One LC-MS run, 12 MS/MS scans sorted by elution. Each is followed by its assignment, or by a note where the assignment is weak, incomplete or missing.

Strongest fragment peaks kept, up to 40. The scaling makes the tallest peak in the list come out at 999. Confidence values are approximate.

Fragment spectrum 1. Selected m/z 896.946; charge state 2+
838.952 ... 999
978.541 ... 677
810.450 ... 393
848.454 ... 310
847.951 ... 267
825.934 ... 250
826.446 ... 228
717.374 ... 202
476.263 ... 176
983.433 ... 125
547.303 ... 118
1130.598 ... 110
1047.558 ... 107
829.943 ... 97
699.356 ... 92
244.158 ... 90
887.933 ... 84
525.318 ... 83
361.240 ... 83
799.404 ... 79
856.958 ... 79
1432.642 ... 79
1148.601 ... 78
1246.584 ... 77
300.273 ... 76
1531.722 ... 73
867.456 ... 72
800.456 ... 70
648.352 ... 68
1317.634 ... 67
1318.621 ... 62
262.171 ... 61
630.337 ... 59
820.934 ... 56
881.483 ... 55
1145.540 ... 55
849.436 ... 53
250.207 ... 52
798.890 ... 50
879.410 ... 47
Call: K[Label:2H(4)]EVDATS[Phospho]PAPSTSSTVK[Label:2H(4)] (prob. 0.99)
Marked peaks: 250.207 [y2], 525.318 [y5], 810.450 [y8], 881.483 [y9], 978.541 [y10], 1145.540 [y11], 1246.584 [y12], 1317.634 [y13], 1432.642 [y14], 1531.722 [y15], 262.171 [b2], 361.240 [b3], 476.263 [b4], 547.303 [b5], 648.352 [b6], 983.433 [b9], 1047.558 [y11-H3PO4], 1148.601 [y12-H3PO4], 244.158 [b2-H2O], 630.337 [b6-H2O], 717.374 [b7-H3PO4], 847.951 [precursor-H3PO4++], 887.933 [precursor-H2O++], 848.454 [precursor-H3PO4++ isotope]

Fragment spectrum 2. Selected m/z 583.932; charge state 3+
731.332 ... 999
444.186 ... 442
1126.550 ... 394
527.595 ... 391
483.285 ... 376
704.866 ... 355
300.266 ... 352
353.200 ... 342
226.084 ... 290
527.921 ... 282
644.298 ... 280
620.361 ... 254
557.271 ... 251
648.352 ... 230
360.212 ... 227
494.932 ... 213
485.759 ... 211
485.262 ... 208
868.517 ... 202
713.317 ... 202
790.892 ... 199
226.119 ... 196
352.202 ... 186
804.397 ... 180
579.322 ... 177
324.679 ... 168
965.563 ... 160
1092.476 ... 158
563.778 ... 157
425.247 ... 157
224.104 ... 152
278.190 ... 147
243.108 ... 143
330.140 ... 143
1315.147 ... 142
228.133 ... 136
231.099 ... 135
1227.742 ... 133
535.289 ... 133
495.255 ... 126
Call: SSS[Phospho]PGKPQAVSSLNSSH (prob. 0.65) / S[Phospho]SSPGKPQAVSSLNSSH (prob. 0.15) / SS[Phospho]SPGKPQAVSSLNSSH (prob. 0.15)
The doubt is over which residue is modified.
Marked peaks (best match): 243.108 [y2], 330.140 [y3], 444.186 [y4], 557.271 [y5], 644.298 [y6], 731.332 [y7], 1126.550 [y11], 563.778 [y11++], 704.866 [y14++], 713.317 [y7-H2O], 579.322 [internal PGKPQA]

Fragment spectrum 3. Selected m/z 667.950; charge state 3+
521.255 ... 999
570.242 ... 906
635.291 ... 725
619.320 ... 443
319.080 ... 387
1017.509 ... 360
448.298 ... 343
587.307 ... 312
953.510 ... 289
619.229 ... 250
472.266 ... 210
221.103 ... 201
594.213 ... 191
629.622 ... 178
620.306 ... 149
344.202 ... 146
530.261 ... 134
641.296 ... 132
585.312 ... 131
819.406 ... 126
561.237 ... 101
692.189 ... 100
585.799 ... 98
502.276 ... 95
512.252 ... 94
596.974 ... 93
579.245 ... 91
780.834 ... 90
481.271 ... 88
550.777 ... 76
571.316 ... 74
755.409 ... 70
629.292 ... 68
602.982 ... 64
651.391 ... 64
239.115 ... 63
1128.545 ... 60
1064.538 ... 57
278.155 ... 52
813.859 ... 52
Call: R[Label:13C(6)]DS[Phospho]EEEFGSER[Label:13C(6)]DEYR[Label:13C(6)] (prob. 0.30) / R[Label:13C(6)]DSEEEFGS[Phospho]ER[Label:13C(6)]DEYR[Label:13C(6)] (prob. 0.20) / anything else (prob. 0.50)
The doubt is over which residue is modified.
Marked peaks (best match): 344.202 [y2], 512.252 [y8++], 278.155 [b2], 641.296 [y10-H2O++], 813.859 [y13-H3PO4++], 780.834 [b13-H3PO4++], 635.291 [precursor-H3PO4+++]

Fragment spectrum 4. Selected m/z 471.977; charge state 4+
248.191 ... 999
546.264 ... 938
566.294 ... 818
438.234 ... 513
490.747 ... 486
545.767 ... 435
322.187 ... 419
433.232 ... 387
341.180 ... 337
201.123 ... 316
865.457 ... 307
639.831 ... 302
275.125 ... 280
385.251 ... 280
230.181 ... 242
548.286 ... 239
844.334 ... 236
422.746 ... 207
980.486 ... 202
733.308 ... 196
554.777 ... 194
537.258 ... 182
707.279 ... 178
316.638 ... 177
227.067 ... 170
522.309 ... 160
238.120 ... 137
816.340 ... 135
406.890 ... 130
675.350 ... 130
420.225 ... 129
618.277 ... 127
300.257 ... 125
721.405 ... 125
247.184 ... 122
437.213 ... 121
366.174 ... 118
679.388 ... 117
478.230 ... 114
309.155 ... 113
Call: SLAS[Phospho]PAGLQDGSAQHHPK[Label:2H(4)] (prob. 0.95)
Marked peaks: 248.191 [y2], 385.251 [y3], 522.309 [y4], 721.405 [y6], 865.457 [y8], 433.232 [y8++], 980.486 [y9], 490.747 [y9++], 554.777 [y10++], 639.831 [y12++], 675.350 [y13++], 201.123 [b2], 230.181 [y2-H2O], 545.767 [y10-H2O++], 546.264 [y10-NH3++], 341.180 [b4-H3PO4], 438.234 [b5-H3PO4], 566.294 [b7-H3PO4], 679.388 [b8-H3PO4], 275.125 [internal HH]

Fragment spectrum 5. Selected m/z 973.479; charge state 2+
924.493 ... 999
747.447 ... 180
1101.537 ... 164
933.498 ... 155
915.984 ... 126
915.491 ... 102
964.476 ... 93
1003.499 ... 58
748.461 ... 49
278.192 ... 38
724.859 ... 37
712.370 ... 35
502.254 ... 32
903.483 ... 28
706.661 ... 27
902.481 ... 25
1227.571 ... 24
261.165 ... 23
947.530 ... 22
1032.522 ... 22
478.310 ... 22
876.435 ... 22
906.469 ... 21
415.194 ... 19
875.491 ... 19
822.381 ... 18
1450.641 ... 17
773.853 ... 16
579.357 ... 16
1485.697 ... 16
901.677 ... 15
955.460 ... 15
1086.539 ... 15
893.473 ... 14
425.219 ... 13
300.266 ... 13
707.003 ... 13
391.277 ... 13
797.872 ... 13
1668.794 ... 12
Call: R[Label:13C(6)]GLGAGAGAGEES[Phospho]PATSLPR[Label:13C(6)] (prob. 0.90)
Marked peaks: 278.192 [y2], 391.277 [y3], 478.310 [y4], 579.357 [y5], 747.447 [y7], 903.483 [b11], 1032.522 [b12], 1668.794 [b18], 261.165 [y2-NH3], 1101.537 [b13-H3PO4], 1450.641 [b16-H2O], 924.493 [precursor-H3PO4++], 964.476 [precursor-H2O++]

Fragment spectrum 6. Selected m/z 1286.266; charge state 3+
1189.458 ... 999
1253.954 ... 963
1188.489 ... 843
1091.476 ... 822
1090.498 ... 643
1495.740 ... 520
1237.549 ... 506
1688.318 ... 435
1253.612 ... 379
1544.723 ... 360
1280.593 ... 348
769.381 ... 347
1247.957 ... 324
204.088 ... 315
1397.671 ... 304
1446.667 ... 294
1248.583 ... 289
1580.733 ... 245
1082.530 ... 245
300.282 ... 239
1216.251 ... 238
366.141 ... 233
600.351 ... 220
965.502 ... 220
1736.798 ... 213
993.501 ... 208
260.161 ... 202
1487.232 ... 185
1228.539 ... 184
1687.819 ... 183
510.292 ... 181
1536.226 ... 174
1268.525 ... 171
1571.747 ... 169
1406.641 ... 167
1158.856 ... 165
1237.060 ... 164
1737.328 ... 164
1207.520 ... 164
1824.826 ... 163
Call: LPSSPSEAPVPTQATAGPHFQGSASC[Carbamidomethyl]PDTLTS[Phospho]PC[Carbamidomethyl]R[Label:13C(6)]R[Label:13C(6)] (prob. 0.45) / anything else (prob. 0.55)
Marked peaks: 600.351 [y4], 1082.530 [y8], 1446.667 [y26++], 1544.723 [y28++], 1736.798 [y32++], 1248.583 [y35+++], 769.381 [b8], 965.502 [b10], 1397.671 [y26-H3PO4++], 1495.740 [y28-H3PO4++], 1536.226 [y28-NH3++], 1571.747 [y29-NH3++], 1687.819 [y32-H3PO4++], 1253.612 [precursor-H3PO4+++], 1280.593 [precursor-NH3+++], 1253.954 [precursor-H3PO4+++ isotope], 1688.318 [y32-H3PO4++ isotope]

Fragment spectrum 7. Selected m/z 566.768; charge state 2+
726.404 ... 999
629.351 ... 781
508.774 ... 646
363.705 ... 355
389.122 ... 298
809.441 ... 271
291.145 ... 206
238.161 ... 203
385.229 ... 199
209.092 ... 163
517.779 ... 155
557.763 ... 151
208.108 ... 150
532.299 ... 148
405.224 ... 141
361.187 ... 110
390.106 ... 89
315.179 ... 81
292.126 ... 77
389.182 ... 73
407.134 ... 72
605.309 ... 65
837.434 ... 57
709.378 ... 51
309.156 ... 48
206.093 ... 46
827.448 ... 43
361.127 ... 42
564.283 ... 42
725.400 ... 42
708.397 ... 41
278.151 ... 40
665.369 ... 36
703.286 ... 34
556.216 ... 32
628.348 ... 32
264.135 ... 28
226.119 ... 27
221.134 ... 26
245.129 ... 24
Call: QPT[Phospho]PPFFGR[Label:13C(6)] (prob. 0.99)
Marked peaks: 238.161 [y2], 385.229 [y3], 532.299 [y4], 629.351 [y5], 315.179 [y5++], 726.404 [y6], 363.705 [y6++], 226.119 [b2], 407.134 [b3], 221.134 [y2-NH3], 709.378 [y6-NH3], 809.441 [y7-H3PO4], 405.224 [y7-H3PO4++], 208.108 [b2-H2O], 209.092 [b2-NH3], 309.156 [b3-H3PO4], 389.122 [b3-H2O], 390.106 [b3-NH3], 517.779 [precursor-H3PO4++], 557.763 [precursor-H2O++], 245.129 [internal PF]

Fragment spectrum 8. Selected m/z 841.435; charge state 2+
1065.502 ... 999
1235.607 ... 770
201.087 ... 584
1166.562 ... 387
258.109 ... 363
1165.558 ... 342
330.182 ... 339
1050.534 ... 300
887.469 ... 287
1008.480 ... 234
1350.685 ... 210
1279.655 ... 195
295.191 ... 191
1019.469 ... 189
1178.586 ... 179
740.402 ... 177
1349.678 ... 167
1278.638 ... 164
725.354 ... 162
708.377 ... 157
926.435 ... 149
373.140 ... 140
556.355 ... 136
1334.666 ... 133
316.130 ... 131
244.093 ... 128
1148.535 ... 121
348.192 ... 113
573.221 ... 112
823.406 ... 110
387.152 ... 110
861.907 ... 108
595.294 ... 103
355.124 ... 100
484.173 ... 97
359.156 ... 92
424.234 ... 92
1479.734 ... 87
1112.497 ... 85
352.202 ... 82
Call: FSLVGIGGQDLNEGNR[Label:13C(6)] (prob. 0.99)
Marked peaks: 352.202 [y3], 595.294 [y5], 708.377 [y6], 823.406 [y7], 1008.480 [y9], 1065.502 [y10], 1178.586 [y11], 1235.607 [y12], 1334.666 [y13], 348.192 [b3], 330.182 [b3-H2O]

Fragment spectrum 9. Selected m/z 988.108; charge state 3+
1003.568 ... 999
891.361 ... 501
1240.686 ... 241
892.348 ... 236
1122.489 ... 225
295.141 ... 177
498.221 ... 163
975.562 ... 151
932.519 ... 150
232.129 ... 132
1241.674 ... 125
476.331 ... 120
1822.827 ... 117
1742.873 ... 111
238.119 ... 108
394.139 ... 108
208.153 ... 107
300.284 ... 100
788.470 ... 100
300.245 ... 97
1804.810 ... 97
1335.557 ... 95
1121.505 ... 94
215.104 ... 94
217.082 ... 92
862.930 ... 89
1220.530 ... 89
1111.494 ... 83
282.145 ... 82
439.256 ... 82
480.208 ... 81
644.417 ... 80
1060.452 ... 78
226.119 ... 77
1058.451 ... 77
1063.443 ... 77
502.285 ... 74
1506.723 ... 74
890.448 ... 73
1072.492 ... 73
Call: R[Label:13C(6)]LLSPAGSSGAPAS[Phospho]PAC[Carbamidomethyl]SSPPSSEFMDVN (prob. 0.75) / R[Label:13C(6)]LLSPAGSSGAPASPAC[Carbamidomethyl]SS[Phospho]PPSSEFMDVN (prob. 0.10) / anything else (prob. 0.15)
The doubt is over which residue is modified.
Marked peaks (best match): 232.129 [y2], 1122.489 [y10], 476.331 [b4], 644.417 [b6], 788.470 [b8], 932.519 [b10], 1003.568 [b11], 502.285 [b11++], 1506.723 [b16], 215.104 [y2-NH3], 1240.686 [b14-H3PO4], 1742.873 [b19-H3PO4], 1822.827 [b19-H2O], 975.562 [a11], 217.082 [internal SE], 226.119 [internal PAG], 282.145 [internal SPP], 498.221 [internal PPSSE]

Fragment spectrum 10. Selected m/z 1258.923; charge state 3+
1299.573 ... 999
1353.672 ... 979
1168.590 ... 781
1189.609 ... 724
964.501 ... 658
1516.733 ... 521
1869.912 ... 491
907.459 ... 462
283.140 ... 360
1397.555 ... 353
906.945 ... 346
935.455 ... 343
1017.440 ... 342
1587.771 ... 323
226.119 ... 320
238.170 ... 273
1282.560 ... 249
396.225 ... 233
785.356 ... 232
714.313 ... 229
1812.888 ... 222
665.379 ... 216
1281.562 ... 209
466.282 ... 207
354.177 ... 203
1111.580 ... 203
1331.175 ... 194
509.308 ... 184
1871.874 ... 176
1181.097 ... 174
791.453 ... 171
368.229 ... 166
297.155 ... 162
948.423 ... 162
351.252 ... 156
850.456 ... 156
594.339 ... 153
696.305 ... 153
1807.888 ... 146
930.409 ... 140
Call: ASGAGGAGGQAYS[Phospho]PGQPQGLLGPQAYGQGFGGGQAQDLSK[Label:2H(4)] (prob. 0.90)
Marked peaks: 238.170 [y2], 351.252 [y3], 466.282 [y4], 594.339 [y5], 665.379 [y6], 850.456 [y8], 964.501 [y10], 1168.590 [y12], 1353.672 [y14], 1516.733 [y15], 1587.771 [y16], 1812.888 [y18], 906.945 [y18++], 1869.912 [y19], 935.455 [y19++], 1189.609 [y24++], 714.313 [b10], 785.356 [b11], 948.423 [b12], 1397.555 [b16], 1181.097 [y24-NH3++], 696.305 [b10-H2O], 930.409 [b12-H2O], 1017.440 [b13-H3PO4], 1299.573 [b16-H3PO4], 1807.888 [b21-H3PO4], 226.119 [internal QP], 283.140 [internal PGQ], 297.155 [internal PQA], 354.177 [internal QPQ], 396.225 [internal PQGL], 509.308 [internal PQGLL]

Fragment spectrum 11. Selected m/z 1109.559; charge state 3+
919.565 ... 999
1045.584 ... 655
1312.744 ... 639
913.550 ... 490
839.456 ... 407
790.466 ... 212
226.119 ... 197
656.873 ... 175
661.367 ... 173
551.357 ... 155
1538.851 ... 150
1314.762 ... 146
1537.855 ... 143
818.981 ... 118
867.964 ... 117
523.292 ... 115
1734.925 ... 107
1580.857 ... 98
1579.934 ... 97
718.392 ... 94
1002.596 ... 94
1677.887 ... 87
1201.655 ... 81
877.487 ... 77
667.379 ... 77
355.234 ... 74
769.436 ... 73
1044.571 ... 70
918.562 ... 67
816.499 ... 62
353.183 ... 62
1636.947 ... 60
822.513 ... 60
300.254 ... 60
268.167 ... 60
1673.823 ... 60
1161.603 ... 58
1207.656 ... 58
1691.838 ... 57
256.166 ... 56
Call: S[Phospho]PSAGILR[Label:13C(6)]T[Phospho]PIQVESSPQPGLPAGEQLEGLK[Label:2H(4)] (prob. 0.30) / S[Phospho]PSAGILR[Label:13C(6)]TPIQVESS[Phospho]PQPGLPAGEQLEGLK[Label:2H(4)] (prob. 0.10) / S[Phospho]PS[Phospho]AGILR[Label:13C(6)]TPIQVESSPQPGLPAGEQLEGLK[Label:2H(4)] (prob. 0.10) / anything else (prob. 0.50)
The doubt is over which residue is modified.
Marked peaks (best match): 877.487 [y8], 1045.584 [y10], 523.292 [y10++], 1312.744 [y13], 656.873 [y13++], 1537.855 [y15], 769.436 [y15++], 1161.603 [b11-H3PO4], 1691.838 [b16-H3PO4], 226.119 [internal PAG], 268.167 [internal PGL], 355.234 [internal AGIL], 1538.851 [y15 isotope]

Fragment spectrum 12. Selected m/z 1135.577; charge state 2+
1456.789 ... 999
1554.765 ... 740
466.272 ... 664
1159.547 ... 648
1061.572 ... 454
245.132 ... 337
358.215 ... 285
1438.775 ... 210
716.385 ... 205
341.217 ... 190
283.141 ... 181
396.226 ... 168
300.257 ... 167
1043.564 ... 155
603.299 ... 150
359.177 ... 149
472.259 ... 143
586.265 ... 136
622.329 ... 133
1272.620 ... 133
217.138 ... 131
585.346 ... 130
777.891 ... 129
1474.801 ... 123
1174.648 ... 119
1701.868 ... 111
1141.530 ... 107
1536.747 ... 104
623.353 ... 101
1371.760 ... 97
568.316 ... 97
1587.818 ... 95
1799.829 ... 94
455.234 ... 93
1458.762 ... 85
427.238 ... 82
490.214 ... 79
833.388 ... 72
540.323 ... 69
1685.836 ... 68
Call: LMLLNMPGQLPQTLSS[Phospho]PSTR[Label:13C(6)] (prob. 0.90) / LMLLNMPGQLPQTLS[Phospho]SPSTR[Label:13C(6)] (prob. 0.05)
The doubt is over which residue is modified.
Marked peaks (best match): 466.272 [y4], 833.388 [y7], 1159.547 [y10], 1272.620 [y11], 1554.765 [y14], 777.891 [y14++], 1799.829 [y16], 245.132 [b2], 358.215 [b3], 585.346 [b5], 716.385 [b6], 622.329 [y6-H3PO4], 1061.572 [y10-H3PO4], 1141.530 [y10-H2O], 1174.648 [y11-H3PO4], 1456.789 [y14-H3PO4], 1536.747 [y14-H2O], 1587.818 [y15-H3PO4], 1701.868 [y16-H3PO4], 568.316 [b5-NH3], 217.138 [a2], 283.141 [internal PGQ], 341.217 [internal LLN], 359.177 [internal LNM], 396.226 [internal PGQL], 472.259 [internal MLLN]

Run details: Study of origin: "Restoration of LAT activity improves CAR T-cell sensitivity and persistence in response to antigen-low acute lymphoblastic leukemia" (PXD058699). The sample originates from Homo sapiens. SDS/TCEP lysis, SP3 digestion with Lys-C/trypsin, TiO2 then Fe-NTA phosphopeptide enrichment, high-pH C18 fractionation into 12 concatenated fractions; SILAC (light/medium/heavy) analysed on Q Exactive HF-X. Experimental condition: strain: Jurkat (CD22BBz CAR clone) co-incubated with NALM6; material: cells; time: 15 min co-incubation; extract: phosphopeptides (TiO2 and Fe-NTA enrichment); fraction: high pH fraction 5. Proteins were digested with trypsin. Instrument: Q Exactive HF-X, HCD.